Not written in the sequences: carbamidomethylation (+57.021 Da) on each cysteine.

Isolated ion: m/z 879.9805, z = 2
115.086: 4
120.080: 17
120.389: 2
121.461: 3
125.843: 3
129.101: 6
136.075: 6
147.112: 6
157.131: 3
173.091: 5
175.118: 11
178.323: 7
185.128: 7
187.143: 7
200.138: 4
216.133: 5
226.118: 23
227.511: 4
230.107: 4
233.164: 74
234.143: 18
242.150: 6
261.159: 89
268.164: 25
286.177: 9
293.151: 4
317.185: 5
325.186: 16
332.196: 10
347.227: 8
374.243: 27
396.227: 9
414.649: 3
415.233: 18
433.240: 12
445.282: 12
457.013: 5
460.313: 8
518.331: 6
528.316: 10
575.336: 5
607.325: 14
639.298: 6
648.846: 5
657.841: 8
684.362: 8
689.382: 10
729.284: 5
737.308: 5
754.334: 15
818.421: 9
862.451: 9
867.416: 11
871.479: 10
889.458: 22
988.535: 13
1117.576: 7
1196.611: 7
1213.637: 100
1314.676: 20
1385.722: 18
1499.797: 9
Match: IFIATPQVAENDIISK
Match confidence: firm, 99%
Other candidates: n/a
PTMs: none | Elemental formula: C80H131N19O25 | Calculated mass: 1757.9564 Da | Share of listed intensity explained: 78% | Cleavages seen: 13 of 15 | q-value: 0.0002 | Residues whose order the peaks leave open: I1-F2, P6-Q7
Peaks accounted for:
115.086: 4 (unknown)
120.080: 17 (Imm-F)
120.389: 2 (unknown)
121.461: 3 (unknown)
125.843: 3 (unknown)
129.101: 6 (y1-H2O)
136.075: 6 (unknown)
147.112: 6 (y1)
157.131: 3 (unknown)
173.091: 5 (internal-AT)
175.118: 11 (unknown)
178.323: 7 (unknown)
185.128: 7 (internal-IA)
187.143: 7 (unknown)
200.138: 4 (unknown)
216.133: 5 (y2-H2O)
226.118: 23 (internal-PQ)
227.511: 4 (unknown)
230.107: 4 (unknown)
233.164: 74 (a2)
234.143: 18 (y2)
242.150: 6 (unknown)
261.159: 89 (b2)
268.164: 25 (internal-IAT-H2O)
286.177: 9 (internal-IAT)
293.151: 4 (unknown)
317.185: 5 (unknown)
325.186: 16 (internal-PQV)
332.196: 10 (internal-FIA)
347.227: 8 (y3)
374.243: 27 (b3)
396.227: 9 (unknown)
414.649: 3 (unknown)
415.233: 18 (unknown)
433.240: 12 (internal-FIAT)
445.282: 12 (b4)
457.013: 5 (unknown)
460.313: 8 (y4)
518.331: 6 (unknown)
528.316: 10 (b5-H2O)
575.336: 5 (y5)
607.325: 14 (y11^2)
639.298: 6 (unknown)
648.846: 5 (y12-H2O^2)
657.841: 8 (y12^2)
684.362: 8 (y13-H2O^2)
689.382: 10 (y6)
729.284: 5 (unknown)
737.308: 5 (unknown)
754.334: 15 (unknown)
818.421: 9 (y7)
862.451: 9 (unknown)
867.416: 11 (unknown)
871.479: 10 (precursor-NH3^2)
889.458: 22 (y8)
988.535: 13 (y9)
1117.576: 7 (unknown)
1196.611: 7 (y11-NH3)
1213.637: 100 (y11)
1314.676: 20 (y12)
1385.722: 18 (y13)
1499.797: 9 (unknown)

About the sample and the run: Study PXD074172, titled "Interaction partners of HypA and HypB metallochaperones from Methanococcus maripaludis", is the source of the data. The specimen is from Methanococcus maripaludis. Sample details: material: Strep-Tactin affinity-purified protein complexes. For digestion, trypsin was used. Instrument for these spectra: Orbitrap Fusion Lumos.